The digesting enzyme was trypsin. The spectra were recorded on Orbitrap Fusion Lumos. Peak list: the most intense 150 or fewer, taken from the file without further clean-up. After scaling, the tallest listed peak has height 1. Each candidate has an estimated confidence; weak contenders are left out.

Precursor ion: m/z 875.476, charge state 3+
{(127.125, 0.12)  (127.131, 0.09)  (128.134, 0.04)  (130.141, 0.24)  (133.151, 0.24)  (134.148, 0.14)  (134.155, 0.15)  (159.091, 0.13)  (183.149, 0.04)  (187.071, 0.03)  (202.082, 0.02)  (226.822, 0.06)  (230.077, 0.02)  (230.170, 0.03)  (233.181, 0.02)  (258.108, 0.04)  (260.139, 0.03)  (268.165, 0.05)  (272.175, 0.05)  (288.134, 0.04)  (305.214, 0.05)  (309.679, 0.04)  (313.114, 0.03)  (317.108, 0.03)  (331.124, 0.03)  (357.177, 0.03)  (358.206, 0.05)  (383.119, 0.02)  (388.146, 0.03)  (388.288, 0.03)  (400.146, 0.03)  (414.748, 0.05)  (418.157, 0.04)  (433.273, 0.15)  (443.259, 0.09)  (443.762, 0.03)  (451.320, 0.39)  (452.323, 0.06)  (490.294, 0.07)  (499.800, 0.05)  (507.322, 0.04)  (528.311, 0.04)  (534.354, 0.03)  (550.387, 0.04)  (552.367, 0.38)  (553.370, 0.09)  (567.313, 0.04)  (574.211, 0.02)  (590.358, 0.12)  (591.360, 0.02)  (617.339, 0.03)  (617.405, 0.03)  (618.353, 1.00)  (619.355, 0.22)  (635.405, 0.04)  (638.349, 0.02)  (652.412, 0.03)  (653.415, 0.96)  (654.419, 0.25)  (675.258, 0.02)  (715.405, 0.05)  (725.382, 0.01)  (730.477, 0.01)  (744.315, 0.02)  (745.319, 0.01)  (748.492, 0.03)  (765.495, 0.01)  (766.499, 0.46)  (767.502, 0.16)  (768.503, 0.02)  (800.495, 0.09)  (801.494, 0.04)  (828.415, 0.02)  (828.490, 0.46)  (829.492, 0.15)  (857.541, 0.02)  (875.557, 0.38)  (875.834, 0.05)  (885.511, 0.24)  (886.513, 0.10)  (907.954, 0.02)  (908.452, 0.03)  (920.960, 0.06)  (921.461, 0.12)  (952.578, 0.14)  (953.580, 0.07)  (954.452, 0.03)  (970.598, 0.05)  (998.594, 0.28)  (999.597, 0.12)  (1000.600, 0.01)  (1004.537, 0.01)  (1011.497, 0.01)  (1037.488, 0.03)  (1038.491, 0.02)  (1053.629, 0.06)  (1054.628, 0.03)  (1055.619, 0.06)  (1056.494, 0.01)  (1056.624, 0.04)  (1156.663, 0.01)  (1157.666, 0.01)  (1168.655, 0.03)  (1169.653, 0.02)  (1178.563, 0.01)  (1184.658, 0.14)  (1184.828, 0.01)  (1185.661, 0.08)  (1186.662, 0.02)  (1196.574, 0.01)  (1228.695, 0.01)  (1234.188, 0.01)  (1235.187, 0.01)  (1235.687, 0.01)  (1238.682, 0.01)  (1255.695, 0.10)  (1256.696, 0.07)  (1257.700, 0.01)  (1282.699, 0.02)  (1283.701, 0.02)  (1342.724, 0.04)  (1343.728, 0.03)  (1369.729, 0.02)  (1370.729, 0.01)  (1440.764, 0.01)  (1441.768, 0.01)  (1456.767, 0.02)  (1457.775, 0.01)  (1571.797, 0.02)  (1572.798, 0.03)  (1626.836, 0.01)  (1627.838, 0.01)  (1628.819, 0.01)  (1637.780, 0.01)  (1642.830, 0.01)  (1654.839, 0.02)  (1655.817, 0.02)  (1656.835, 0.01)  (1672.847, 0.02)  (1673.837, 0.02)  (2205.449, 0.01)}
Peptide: (+304.21)-QGQPIGLGEASNDTWITTK(+304.21) [99%]
Formula: C103[13C]14H188N26[15N]4O37
Share of listed intensity explained: 83%
Backbone bonds with an ion: 18 of 18
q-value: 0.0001
Order not shown by the fragments: none
Peak labels: 451.32 (y1); 552.37 (y2); 653.42 (y3); 766.50 (y4); 952.58 (y5); 1053.63 (y6); 1168.66 (y7); 1282.70 (y8); 1369.73 (y9); 1440.76 (y10); 1626.84 (y12); 433.27 (b1); 490.29 (b2); 618.35 (b3); 715.41 (b4); 828.49 (b5); 885.51 (b6); 998.59 (b7); 1055.62 (b8); 1184.66 (b9); 1255.70 (b10); 1342.72 (b11); 1456.77 (b12); 1571.80 (b13); 1672.85 (b14); 534.35 (y2-18); 635.41 (y3-18); 748.49 (y4-18); 1654.84 (b14-18); 1655.82 (b14-17); 590.36 (a3); 800.50 (a5); 970.60 (a7); 1156.66 (a9); 187.07 (int(GE)); 202.08 (int(SN)); 230.08 (int(ND)); 258.11 (int(GEA)); 260.14 (int(TW-28)); 268.17 (int(PIG)); 288.13 (int(TW)); 313.11 (int(NDT-18)); 317.11 (int(SND)); 331.12 (int(NDT)); 357.18 (int(GLGE)); 388.15 (int(ASND)); 418.16 (int(SNDT)); 567.31 (int(PIGLGE)); 159.09 (Imm-W); 305.21 (intact tag); 127.13 (reporter ion); 127.13 (reporter ion); 128.13 (reporter ion); 130.14 (reporter ion); 133.15 (reporter ion); 134.15 (reporter ion); 134.16 (reporter ion); 452.32 (y1+i); 553.37 (y2+i); 591.36 (a3+i); 619.36 (b3+i); 654.42 (y3+i); 767.50 (y4+i); 768.50 (y4+2i); 801.49 (a5+i); 829.49 (b5+i); 886.51 (b6+i); 953.58 (y5+i); 999.60 (b7+i); 1000.60 (b7+2i); 1054.63 (y6+i); 1056.62 (b8+i); 1157.67 (a9+i); 1169.65 (y7+i); 1185.66 (b9+i); 1186.66 (b9+2i); 1256.70 (b10+i); 1257.70 (b10+2i); 1283.70 (y8+i); 1343.73 (b11+i); 1370.73 (y9+i); 1441.77 (y10+i); 1457.78 (b12+i); 1572.80 (b13+i); 1627.84 (y12+i); 1656.84 (b14-17+i); 1673.84 (b14+i)